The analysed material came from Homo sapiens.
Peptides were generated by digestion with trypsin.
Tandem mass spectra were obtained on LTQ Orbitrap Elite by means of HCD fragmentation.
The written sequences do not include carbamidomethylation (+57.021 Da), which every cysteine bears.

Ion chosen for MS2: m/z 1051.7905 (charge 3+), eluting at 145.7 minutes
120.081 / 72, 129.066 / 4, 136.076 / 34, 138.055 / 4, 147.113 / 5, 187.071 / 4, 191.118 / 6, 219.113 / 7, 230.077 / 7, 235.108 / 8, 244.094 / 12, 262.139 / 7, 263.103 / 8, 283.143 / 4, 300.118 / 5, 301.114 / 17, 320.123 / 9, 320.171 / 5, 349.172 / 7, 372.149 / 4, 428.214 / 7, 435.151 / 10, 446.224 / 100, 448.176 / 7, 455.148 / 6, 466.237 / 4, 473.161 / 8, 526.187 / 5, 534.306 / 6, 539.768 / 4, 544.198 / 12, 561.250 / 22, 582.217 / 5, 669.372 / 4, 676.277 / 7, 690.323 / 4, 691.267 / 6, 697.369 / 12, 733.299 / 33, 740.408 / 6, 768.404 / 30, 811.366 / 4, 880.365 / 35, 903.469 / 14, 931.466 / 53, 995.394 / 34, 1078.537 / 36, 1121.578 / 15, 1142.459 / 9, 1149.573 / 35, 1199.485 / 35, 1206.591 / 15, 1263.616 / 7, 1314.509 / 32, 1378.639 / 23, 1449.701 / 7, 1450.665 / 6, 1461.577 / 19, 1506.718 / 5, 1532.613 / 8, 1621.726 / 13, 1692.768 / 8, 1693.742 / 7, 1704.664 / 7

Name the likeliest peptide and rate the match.
YRLTYAYFAGGDAGDAFDGFDFGDDPSDK, firm, 99%

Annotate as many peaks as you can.
120.081 (Imm-F), 129.066 (AG internal), 136.076 (Imm-Y), 147.113 (y_1), 187.071 (DA internal), 191.118 (FA-CO internal), 219.113 (FA internal), 230.077 (GGD internal), 235.108 (YA internal), 244.094 (GDA internal), 262.139 (y_2), 263.103 (FD internal), 300.118 (DPS internal), 301.114 (AGGD internal), 320.123 (FDG internal), 320.171 (b_2), 349.172 (y_3), 428.214 (y_4-H2O), 435.151 (DGFD internal), 446.224 (y_4), 466.237 (b_7 2+), 534.306 (b_4), 539.768 (b_8 2+), 561.250 (y_5), 669.372 (a_5), 676.277 (y_6), 697.369 (b_5), 733.299 (y_7), 740.408 (a_6), 768.404 (b_6), 811.366 (b_15 2+), 880.365 (y_8), 903.469 (a_7), 931.466 (b_7), 995.394 (y_9), 1078.537 (b_8), 1121.578 (a_9), 1142.459 (y_10), 1149.573 (b_9), 1199.485 (y_11), 1206.591 (b_10), 1263.616 (b_11), 1314.509 (y_12), 1378.639 (b_12), 1461.577 (y_13), 1532.613 (y_14), 1621.726 (b_15), 1692.768 (b_16), 1704.664 (y_16)

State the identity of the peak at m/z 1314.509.
Assignment for m/z 1314.509: y_12, i.e. the last 12 residues (DGFDFGDDPSDK), charge 1+.

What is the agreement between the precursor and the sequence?
m/z (calc) = 1051.7843; error = +5.9 ppm.

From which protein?
Fibrinogen gamma chain (FGG, P02679), residues 300 to 328.

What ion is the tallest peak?
You are looking at y_4 at m/z 446.224, which corresponds to the last 4 residues (PSDK), charge 1+.